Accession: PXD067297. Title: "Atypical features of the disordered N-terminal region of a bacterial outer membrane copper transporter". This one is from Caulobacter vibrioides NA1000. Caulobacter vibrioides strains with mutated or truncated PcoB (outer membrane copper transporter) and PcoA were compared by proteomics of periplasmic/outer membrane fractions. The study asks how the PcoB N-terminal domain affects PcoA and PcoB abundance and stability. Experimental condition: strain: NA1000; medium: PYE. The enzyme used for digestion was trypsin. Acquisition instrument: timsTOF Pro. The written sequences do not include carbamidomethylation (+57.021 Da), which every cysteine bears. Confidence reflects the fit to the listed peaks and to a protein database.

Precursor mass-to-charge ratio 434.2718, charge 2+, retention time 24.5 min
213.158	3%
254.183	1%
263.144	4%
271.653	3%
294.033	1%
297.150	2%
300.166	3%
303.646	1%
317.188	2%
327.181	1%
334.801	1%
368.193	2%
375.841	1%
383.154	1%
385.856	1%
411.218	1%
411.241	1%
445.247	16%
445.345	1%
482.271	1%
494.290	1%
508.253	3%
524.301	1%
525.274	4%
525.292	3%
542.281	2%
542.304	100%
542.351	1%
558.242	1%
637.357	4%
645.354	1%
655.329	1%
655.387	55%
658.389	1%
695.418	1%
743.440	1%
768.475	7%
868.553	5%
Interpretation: VILPQAAR
Estimated confidence: confident
Modified residues: none | Chemical formula: C39H70N12O10 | Monoisotopic mass: 866.5338 Da | Precursor error: -5.5 ppm | Matched intensity: 81% | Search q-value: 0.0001 | Protein: Cystine transport system permease protein (CCNA_01507, A0A0H3C842) | Observed mass: 866.529 Da | Order not shown by the fragments: A6-R8
Peak assignments:
213.158	3% b2
254.183	1% unknown
263.144	4% y5-NH3++
271.653	3% y5++
294.033	1% unknown
297.150	2% unknown
300.166	3% y3-NH3
303.646	1% unknown
317.188	2% y3
327.181	1% unknown
334.801	1% unknown
368.193	2% unknown
375.841	1% unknown
383.154	1% unknown
385.856	1% unknown
411.218	1% unknown
411.241	1% unknown
445.247	16% y4
445.345	1% unknown
482.271	1% unknown
494.290	1% unknown
508.253	3% unknown
524.301	1% unknown
525.274	4% y5-NH3
525.292	3% unknown
542.281	2% unknown
542.304	100% y5
542.351	1% unknown
558.242	1% unknown
637.357	4% unknown
645.354	1% unknown
655.329	1% unknown
655.387	55% y6
658.389	1% unknown
695.418	1% unknown
743.440	1% unknown
768.475	7% y7
868.553	5% unknown